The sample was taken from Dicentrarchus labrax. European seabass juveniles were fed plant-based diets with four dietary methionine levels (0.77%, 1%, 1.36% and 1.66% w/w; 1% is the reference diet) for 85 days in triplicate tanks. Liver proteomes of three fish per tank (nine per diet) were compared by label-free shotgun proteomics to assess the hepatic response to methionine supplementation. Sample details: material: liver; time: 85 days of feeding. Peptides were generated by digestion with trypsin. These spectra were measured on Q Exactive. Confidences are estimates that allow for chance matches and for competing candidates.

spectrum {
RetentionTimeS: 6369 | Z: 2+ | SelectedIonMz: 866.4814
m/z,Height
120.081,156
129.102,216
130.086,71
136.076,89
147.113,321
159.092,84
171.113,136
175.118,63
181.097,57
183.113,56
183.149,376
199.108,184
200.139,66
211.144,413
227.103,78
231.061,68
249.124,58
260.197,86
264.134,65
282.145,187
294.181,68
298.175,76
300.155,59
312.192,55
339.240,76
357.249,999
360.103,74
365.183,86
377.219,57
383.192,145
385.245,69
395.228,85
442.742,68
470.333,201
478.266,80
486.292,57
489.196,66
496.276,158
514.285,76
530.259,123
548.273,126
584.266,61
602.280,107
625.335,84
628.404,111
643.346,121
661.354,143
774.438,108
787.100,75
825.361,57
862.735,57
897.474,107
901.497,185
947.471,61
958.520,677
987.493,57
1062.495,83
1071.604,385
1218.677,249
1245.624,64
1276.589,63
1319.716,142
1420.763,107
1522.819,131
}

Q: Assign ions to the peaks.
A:
357.25 y3+
958.52 y10+
211.14 b2+
1071.60 y11+
183.15 a2+
147.11 y1+
1218.68 y12+
129.10 y1-H2O+
470.33 y4+
282.15 internal-PTT-H2O
901.50 y9+
199.11 internal-PT
496.28 b5-H2O+
120.08 Imm-F
661.35 b6+
1319.72 y13+
171.11 internal-IG
548.27 internal-PTTTF
643.35 b6-H2O+
628.40 y6+
774.44 b7+
1420.76 y14+
260.20 y2+
395.23 b4-H2O+
339.24 y3-H2O+
514.29 b5+
130.09 y1-NH3+
294.18 b3-H2O+
442.74 y9-NH3++
300.16 internal-PTT
249.12 internal-TF
486.29 a5+
181.10 internal-PT-H2O
312.19 b3+

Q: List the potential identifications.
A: LPTTTFIGGSESALPLK 99%

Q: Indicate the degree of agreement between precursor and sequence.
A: The error is +1.6 ppm, given a calculated m/z of 866.4800.

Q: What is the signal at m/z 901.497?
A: The ion y9+ accounts for m/z 901.497: the last 9 residues (GSESALPLK), charge 1+.